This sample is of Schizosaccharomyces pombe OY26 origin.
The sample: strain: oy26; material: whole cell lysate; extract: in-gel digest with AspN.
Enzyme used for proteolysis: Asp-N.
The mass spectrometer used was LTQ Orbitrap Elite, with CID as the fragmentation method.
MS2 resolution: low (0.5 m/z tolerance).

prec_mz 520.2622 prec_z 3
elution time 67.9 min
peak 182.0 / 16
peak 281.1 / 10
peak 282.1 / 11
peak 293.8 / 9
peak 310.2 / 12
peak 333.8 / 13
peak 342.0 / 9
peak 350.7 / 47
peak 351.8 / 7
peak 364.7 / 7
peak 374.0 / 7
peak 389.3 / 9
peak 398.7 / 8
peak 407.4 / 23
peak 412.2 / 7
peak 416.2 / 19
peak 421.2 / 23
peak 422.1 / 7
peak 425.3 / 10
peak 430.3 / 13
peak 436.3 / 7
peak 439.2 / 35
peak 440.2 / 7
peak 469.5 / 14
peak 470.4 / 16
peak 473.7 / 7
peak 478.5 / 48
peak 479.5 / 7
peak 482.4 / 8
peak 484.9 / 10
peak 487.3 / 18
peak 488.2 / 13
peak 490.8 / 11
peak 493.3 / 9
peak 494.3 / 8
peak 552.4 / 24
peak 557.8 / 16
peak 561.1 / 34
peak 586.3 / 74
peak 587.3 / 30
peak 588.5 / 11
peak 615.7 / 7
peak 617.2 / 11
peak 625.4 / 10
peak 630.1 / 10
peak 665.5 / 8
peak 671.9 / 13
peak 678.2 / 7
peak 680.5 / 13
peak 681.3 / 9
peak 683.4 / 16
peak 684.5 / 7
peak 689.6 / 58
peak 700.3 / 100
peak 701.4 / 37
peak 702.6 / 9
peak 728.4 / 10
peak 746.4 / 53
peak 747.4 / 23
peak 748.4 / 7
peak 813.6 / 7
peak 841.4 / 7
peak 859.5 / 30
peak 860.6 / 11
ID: DGTKVSTGINFEKY
Estimated confidence: 0.99
Calculated mass: 1557.7675 Da
Precursor error: -1.7 ppm
Share of listed intensity explained: 69%
Cleavages seen: 6 of 13
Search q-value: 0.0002
Protein's organism: Schizosaccharomyces pombe
Order taken from the database: D1-G8
Peak identities:
182.0: y1
293.8: y4^2
310.2: y2
350.7: y5^2
364.7: b8-H2O^2
374.0: b8^2
407.4: y6^2
421.2: y3-H2O or b9-H2O^2
430.3: b9^2
439.2: y3
440.2: y3 isotope
478.5: b10-H2O^2
487.3: b10^2
561.1: b11^2
586.3: y4
587.3: y4 isotope
625.4: b12^2
680.5: b13-H2O^2
683.4: y5-NH3
684.5: y5-NH3 isotope
689.6: b13^2
700.3: y5
701.4: y5 isotope
728.4: b8-H2O
746.4: b8
747.4: b8 isotope
813.6: y6
841.4: b9-H2O
859.5: b9
860.6: b9 isotope